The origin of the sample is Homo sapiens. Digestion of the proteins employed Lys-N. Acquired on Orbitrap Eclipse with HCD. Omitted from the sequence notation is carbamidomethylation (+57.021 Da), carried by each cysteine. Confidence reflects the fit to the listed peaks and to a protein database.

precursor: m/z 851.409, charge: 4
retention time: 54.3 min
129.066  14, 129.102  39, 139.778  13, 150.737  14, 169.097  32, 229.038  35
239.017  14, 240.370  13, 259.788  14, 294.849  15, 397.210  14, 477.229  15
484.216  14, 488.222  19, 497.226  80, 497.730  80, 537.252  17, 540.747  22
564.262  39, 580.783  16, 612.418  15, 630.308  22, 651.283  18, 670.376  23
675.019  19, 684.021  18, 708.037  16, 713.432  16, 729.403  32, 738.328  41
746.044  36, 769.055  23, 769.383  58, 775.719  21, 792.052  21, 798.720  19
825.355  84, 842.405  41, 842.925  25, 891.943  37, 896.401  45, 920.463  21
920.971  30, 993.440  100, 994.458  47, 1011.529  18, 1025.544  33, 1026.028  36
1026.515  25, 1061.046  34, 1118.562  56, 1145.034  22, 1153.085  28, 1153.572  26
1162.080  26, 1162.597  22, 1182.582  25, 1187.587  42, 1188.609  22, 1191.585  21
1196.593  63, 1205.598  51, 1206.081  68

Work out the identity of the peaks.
[(169.097, "AP internal"), (397.210, "PIAD internal"), (477.229, "y4"), (488.222, "y10-H2O++"), (497.226, "y10++"), (497.730, "y10++ isotope"), (540.747, "y11++"), (564.262, "y5"), (580.783, "b10++"), (630.308, "b11++"), (651.283, "y6"), (684.021, "b19+++"), (729.403, "b6"), (738.328, "y7"), (746.044, "b21+++"), (825.355, "y8"), (842.405, "b15++"), (891.943, "b16++"), (896.401, "y9"), (920.463, "b17++"), (920.971, "b17++ isotope"), (993.440, "y10"), (1025.544, "b19++"), (1061.046, "b20++"), (1118.562, "b21++"), (1153.085, "b22-H2O++"), (1153.572, "b22-NH3++"), (1162.080, "b22++"), (1196.593, "b23-H2O++"), (1205.598, "b23++")]

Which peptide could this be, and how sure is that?
KRFPEAPSCSVSISHVGPIADSSPASSSSKSQD
How sure: 99%